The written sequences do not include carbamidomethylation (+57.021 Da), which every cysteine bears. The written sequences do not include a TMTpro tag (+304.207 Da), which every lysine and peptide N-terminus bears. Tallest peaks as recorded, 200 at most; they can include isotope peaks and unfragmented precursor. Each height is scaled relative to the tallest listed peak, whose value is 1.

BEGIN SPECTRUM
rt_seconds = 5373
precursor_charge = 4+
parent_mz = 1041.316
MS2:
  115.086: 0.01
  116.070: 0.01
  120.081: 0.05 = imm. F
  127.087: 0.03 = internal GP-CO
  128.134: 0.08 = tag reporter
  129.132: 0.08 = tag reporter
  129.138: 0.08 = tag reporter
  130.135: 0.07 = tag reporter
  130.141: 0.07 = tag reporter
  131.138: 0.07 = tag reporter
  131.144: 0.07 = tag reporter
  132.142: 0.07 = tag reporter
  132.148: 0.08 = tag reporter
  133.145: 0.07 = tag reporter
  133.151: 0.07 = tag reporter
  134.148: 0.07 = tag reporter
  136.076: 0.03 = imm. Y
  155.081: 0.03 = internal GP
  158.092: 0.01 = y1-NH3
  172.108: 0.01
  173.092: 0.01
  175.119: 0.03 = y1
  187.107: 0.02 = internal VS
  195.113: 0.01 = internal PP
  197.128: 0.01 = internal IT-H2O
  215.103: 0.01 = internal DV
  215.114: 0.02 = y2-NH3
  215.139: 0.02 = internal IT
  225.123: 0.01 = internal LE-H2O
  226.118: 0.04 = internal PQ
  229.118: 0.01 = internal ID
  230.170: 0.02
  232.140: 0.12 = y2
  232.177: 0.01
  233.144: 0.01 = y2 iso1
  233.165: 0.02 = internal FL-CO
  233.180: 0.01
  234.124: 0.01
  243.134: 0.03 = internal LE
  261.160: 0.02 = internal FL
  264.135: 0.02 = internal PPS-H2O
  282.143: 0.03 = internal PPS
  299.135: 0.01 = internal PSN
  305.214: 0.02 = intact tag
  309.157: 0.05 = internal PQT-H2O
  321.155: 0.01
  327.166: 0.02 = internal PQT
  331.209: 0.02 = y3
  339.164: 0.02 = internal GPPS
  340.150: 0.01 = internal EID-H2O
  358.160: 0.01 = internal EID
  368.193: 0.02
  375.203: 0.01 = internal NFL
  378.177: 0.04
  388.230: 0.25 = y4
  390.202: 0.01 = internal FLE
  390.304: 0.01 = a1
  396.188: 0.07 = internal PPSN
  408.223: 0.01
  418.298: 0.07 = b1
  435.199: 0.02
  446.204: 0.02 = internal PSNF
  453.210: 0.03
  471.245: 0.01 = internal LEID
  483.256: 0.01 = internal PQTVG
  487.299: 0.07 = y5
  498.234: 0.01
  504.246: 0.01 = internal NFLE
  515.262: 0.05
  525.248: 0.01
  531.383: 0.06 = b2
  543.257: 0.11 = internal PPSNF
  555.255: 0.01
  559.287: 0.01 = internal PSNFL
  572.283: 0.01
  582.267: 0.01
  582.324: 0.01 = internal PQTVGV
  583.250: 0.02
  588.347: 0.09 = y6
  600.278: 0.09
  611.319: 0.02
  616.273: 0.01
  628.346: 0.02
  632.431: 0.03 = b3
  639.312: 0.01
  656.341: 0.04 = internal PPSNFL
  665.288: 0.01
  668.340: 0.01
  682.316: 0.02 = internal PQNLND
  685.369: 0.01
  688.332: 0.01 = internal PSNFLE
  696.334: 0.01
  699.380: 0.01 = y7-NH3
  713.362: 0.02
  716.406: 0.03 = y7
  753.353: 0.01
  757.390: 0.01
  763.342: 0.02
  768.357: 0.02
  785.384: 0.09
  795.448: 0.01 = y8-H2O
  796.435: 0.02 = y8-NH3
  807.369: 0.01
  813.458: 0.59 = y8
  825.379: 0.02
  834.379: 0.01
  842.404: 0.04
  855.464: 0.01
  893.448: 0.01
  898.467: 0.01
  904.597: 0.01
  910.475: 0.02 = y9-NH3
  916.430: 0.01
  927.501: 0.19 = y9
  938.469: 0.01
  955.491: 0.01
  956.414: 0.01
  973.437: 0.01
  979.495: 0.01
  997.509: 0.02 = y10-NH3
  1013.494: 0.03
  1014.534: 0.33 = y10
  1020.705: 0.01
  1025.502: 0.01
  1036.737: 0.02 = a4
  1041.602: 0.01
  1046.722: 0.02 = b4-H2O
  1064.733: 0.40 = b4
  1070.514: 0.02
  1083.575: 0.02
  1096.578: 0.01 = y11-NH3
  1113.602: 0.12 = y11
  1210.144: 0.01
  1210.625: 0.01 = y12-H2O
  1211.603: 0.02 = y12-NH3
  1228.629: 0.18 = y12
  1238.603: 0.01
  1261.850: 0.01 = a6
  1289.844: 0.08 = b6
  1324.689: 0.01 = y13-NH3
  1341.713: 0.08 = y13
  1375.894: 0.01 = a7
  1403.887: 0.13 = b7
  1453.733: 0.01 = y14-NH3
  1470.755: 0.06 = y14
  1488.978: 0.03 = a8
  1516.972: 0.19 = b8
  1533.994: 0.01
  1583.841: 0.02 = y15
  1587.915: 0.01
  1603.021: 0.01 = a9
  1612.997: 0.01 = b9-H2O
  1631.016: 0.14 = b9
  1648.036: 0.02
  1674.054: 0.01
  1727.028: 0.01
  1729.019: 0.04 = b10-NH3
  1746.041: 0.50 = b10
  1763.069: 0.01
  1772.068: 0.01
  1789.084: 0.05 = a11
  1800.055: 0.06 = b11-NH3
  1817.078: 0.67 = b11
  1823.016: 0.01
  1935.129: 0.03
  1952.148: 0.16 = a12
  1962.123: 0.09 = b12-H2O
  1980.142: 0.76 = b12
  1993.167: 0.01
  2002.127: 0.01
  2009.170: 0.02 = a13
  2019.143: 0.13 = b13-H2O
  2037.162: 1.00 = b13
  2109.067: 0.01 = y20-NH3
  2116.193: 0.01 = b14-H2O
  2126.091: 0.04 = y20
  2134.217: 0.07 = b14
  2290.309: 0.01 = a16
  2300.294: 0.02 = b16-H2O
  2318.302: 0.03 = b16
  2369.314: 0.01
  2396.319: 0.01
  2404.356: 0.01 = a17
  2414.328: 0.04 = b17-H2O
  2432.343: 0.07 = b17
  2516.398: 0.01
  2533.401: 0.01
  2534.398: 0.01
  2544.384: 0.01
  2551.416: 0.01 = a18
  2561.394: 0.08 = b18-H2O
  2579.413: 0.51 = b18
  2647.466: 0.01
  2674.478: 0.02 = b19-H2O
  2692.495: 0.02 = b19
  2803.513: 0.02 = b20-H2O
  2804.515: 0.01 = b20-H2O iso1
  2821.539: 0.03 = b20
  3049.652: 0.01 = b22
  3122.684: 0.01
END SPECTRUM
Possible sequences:
#1 LITKPQNLNDAYGPPSNFLEIDVSNPQTVGVGR, firm, 99%
Molecular formula: C173[13C]14H299N45[15N]4O57
Share of listed intensity explained: 89%
Bonds covered: 30 of 32
Protein: Sorting nexin-3 (Snx3, Q5U211)
Protein positions: 11-43
Taxon: Rattus norvegicus
Precursor neutral mass: 4161.235 Da
Order taken from the database: P5-Q6, P15-S16

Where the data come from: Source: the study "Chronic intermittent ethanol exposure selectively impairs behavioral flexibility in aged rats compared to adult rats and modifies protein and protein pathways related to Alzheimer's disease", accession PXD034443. The sample was sourced from Rattus norvegicus. Sample conditions: material: hippocampus; time: aged (70 weeks old at start); tmt mix: ethanol gavage and water gavage rats; fraction: 13. Digest: trypsin. MS instrument: Q Exactive HF.